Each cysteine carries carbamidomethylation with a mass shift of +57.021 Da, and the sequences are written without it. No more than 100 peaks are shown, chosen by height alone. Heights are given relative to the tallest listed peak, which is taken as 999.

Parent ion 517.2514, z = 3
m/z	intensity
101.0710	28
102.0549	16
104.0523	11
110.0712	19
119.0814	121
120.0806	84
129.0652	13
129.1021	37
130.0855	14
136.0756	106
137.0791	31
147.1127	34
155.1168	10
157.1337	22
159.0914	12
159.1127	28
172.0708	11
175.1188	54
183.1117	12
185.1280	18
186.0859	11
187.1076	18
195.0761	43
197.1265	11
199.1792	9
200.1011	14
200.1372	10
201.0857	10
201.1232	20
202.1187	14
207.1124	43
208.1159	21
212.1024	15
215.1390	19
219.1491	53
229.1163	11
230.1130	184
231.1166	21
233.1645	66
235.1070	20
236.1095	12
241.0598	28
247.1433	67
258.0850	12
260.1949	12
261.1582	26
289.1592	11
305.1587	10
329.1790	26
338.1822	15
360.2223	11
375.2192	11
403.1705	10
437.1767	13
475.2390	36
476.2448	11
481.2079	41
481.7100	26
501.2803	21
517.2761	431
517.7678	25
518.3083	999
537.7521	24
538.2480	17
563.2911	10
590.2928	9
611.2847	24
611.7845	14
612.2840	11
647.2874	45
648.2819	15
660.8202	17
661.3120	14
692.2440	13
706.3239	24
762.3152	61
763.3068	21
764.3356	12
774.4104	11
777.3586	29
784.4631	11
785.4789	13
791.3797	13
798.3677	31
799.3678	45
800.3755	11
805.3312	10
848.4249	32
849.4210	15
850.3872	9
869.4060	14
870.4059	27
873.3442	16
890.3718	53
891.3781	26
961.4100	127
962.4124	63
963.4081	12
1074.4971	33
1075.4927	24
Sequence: TQVFIAQDGDHYR
Certainty: very strong
Other contenders: none close
Mods: none | Calculated monoisotopic mass: 1548.7321 Da | Intensity explained: 38% | Cleavages seen: 10 of 12 | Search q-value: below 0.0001 | Measured neutral mass: 1548.732 Da | Order not fixed by the main ion series: T1-Q2, G9-D10
Matched peaks: immonium Q (101.0710) | immonium H (110.0712) | immonium F (120.0806) | immonium Y (136.0756) | immonium Y isotope (137.0791) | internal IA-28 (157.1337) | y1 (175.1188) | internal IA (185.1280) | internal AQ (200.1011) | a2 (202.1187) | b2-18 (212.1024) | internal VF-28 (219.1491) | b2 (230.1130) | b2 isotope (231.1166) | internal FI-28 (233.1645) | internal VF (247.1433) | internal FI (261.1582) | b3 (329.1790) | y2 (338.1822) | y7-17(2+) (437.1767) | y3 (475.2390) | y3 isotope (476.2448) | y8(2+) (481.2079) | y8(2+) isotope (481.7100) | y9(2+) (537.7521) | y10(2+) (611.2847) | y10(2+) isotope (611.7845) | y10(2+) 2nd isotope (612.2840) | y5 (647.2874) | y11(2+) (660.8202) | y6 (762.3152) | y7-17 (873.3442) | y7 (890.3718) | y7 isotope (891.3781) | y8 (961.4100) | y8 isotope (962.4124) | y8 2nd isotope (963.4081) | y9 (1074.4971) | y9 isotope (1075.4927)

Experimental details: Cleaved with trypsin. Acquisition details: instrument Orbitrap Exploris 480, fragmentation HCD.